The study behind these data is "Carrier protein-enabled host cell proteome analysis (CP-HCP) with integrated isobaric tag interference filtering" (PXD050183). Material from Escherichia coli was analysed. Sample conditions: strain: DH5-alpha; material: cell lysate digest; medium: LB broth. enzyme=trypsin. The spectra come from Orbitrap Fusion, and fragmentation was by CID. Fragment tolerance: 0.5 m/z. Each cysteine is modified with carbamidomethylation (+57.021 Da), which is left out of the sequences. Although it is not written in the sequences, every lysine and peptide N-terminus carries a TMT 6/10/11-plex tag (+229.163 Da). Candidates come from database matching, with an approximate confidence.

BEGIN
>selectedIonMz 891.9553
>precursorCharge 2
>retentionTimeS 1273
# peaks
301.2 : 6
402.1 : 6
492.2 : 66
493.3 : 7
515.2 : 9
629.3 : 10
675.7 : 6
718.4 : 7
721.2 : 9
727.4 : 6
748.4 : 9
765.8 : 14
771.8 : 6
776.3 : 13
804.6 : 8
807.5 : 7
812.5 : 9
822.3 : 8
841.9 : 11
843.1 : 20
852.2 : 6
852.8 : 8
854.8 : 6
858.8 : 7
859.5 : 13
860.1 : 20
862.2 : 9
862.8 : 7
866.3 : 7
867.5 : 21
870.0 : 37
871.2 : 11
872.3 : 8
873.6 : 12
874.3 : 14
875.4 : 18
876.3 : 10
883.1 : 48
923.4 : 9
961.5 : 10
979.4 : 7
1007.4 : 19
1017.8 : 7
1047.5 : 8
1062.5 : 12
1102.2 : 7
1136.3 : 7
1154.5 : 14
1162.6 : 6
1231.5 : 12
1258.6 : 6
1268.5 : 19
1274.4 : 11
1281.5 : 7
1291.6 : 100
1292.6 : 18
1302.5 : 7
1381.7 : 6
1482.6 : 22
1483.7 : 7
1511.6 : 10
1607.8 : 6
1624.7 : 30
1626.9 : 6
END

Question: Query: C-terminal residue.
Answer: Arginine, symbol R.

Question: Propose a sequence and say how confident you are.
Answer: ATLNFNATGGDGYPR (0.99)

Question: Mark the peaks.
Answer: 301.2 b1, 402.1 b2, 492.2 y4, 493.3 y4 iso1, 515.2 b3, 629.3 b4, 721.2 y7, 748.4 a5, 776.3 b5, 822.3 y8, 875.4 y9-H2O, 883.1 p-H2O(2+), 961.5 b7, 1007.4 y10, 1062.5 b8, 1154.5 y11, 1268.5 y12, 1291.6 b11, 1292.6 b11 iso1, 1381.7 y13, 1482.6 y14, 1511.6 b13

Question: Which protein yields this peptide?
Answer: Protein UshA (ushA, P07024), residues 494 to 508.

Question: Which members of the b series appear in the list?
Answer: b1, b2, b3, b4, b5, b7, b8, b11 and b13.

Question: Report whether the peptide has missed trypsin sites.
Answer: Missed cleavages: none.

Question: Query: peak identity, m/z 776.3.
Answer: m/z 776.3 corresponds to b5, i.e. the first 5 residues (ATLNF), charge 1+.